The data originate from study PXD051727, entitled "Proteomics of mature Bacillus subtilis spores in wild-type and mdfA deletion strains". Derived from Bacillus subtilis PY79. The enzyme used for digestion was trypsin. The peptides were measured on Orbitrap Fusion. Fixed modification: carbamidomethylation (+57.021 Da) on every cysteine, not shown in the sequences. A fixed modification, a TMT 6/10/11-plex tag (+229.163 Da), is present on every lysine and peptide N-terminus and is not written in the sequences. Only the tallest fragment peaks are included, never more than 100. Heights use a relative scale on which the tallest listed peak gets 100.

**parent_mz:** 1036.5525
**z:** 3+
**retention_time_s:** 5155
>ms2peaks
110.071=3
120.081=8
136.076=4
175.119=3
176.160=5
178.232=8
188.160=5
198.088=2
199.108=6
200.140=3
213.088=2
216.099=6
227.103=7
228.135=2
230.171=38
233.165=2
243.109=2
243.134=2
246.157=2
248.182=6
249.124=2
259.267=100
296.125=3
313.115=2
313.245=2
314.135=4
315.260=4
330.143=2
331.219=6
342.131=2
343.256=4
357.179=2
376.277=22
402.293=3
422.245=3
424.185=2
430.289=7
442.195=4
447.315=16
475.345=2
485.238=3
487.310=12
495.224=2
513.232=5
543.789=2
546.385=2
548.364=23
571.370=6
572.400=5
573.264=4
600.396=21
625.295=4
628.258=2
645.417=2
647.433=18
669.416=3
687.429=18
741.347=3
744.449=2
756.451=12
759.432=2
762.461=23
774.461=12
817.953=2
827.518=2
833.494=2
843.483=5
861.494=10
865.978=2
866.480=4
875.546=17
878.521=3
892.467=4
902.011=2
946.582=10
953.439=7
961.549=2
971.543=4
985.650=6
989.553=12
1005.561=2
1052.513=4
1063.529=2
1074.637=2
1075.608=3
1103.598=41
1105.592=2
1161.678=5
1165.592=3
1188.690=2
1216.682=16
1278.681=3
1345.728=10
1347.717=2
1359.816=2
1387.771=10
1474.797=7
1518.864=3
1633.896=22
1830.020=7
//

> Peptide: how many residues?
Peptide length = 25 residues.

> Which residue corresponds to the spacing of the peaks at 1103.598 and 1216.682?
The spacing of 113.084 matches leucine or isoleucine (L/I), whose residue mass is 113.084.

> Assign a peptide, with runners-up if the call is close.
TVGLSSSQNIEFLDPESQAIDVTAK
Est. probability: 0.99
Other contenders: none

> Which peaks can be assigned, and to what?
120.081 = immonium F, 198.088 = int(SQ-H2O), 199.108 = int(PE-CO), 200.140 = int(NI-CO), 213.088 = int(DP), 216.099 = int(SQ), 227.103 = int(PE), 228.135 = int(NI), 230.171 = cleaved tag, 243.109 = int(QN), 243.134 = int(IE), 296.125 = int(PES-H2O), 314.135 = int(PES), 330.143 = int(SQN), 331.219 = b1, 342.131 = int(DPE), 357.179 = int(NIE), 376.277 = y1, 402.293 = a2, 430.289 = b2, 442.195 = int(PESQ), 447.315 = y2, 485.238 = int(QNIE), 487.310 = b3, 513.232 = int(PESQA), 548.364 = y3, 572.400 = a4, 600.396 = b4, 647.433 = y4, 669.416 = b5-H2O, 687.429 = b5, 744.449 = y5-H2O, 756.451 = b6-H2O, 762.461 = y5, 774.461 = b6, 833.494 = a7, 843.483 = b7-H2O, 861.494 = b7, 875.546 = y6, 946.582 = y7, 971.543 = b8-H2O, 989.553 = b8, 1074.637 = y8, 1075.608 = a9, 1103.598 = b9, 1161.678 = y9, 1188.690 = a10, 1216.682 = b10, 1345.728 = b11, 1387.771 = y11

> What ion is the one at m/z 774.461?
The identity of the m/z 774.461 peak is b6: the first 6 residues (TVGLSS), charge 1+.

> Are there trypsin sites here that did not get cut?
Zero.

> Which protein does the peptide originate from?
CdaA regulatory protein CdaR (cdaR, O34659), residues 333 to 357.